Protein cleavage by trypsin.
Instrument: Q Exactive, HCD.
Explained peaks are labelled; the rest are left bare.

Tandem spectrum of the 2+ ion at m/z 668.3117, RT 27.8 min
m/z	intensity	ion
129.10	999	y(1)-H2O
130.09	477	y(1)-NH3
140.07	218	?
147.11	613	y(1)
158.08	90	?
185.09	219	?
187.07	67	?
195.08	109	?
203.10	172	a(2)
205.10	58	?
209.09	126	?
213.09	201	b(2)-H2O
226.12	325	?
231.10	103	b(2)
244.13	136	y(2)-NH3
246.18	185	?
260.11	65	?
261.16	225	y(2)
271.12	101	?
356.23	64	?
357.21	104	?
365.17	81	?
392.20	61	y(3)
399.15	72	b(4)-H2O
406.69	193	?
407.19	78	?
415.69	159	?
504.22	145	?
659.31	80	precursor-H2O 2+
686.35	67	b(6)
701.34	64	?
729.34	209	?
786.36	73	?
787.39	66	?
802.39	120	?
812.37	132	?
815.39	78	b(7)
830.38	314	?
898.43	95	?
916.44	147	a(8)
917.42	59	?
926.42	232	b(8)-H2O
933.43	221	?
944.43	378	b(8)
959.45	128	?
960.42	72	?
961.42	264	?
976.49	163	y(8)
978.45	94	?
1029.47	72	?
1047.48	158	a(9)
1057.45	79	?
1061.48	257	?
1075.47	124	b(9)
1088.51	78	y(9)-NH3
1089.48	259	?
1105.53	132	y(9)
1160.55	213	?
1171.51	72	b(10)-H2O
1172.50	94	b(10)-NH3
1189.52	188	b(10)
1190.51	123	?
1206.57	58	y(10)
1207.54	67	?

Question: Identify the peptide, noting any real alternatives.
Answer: ETEGLREEMNK
Assignment confidence: fairly high

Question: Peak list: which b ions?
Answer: b2, b6, b7, b8, b9 and b10.

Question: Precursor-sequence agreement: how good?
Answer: theoretical_mz=668.3141; error=-3.6 ppm.

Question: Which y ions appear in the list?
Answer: y1, y2, y3, y8, y9 and y10.

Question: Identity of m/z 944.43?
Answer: m/z 944.43 is due to b(8), that is, the first 8 residues (ETEGLREE), charge 1+.